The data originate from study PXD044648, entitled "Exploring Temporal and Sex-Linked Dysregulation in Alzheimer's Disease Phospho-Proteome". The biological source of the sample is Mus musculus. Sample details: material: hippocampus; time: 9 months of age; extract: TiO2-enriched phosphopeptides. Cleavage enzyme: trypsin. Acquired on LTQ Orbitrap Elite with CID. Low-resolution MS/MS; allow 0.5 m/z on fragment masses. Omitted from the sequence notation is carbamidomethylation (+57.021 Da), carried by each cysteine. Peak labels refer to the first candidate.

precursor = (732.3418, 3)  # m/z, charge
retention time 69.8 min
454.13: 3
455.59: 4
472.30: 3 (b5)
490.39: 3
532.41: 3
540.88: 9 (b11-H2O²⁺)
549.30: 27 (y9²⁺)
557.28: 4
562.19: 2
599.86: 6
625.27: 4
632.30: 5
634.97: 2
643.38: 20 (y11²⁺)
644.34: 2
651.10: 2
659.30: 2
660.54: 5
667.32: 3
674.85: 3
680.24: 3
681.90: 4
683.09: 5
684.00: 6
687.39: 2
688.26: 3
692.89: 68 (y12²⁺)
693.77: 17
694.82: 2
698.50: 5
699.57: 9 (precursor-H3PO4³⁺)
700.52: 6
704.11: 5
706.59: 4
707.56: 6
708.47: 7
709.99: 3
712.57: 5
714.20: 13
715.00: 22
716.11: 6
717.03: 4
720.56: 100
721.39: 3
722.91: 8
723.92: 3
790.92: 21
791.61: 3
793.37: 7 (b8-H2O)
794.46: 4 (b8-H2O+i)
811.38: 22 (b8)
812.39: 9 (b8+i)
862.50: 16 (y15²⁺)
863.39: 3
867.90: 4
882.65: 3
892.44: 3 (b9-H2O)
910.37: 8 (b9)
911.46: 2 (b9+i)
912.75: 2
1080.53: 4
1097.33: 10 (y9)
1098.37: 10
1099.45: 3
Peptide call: LGSLTPEIVSTPSS(ph)PEEEDK
ID confidence: tentative, 60%
Lower-ranked matches: LGSLTPEIVSTPS(ph)SPEEEDK (doubtful, 25%)
Same sequence; the site is what is uncertain.
From protein: UBX domain-containing protein 2B (Ubxn2b, Q0KL01)
Protein positions: 222-241
Organism: Mus musculus
Measured neutral mass: 2194.004 Da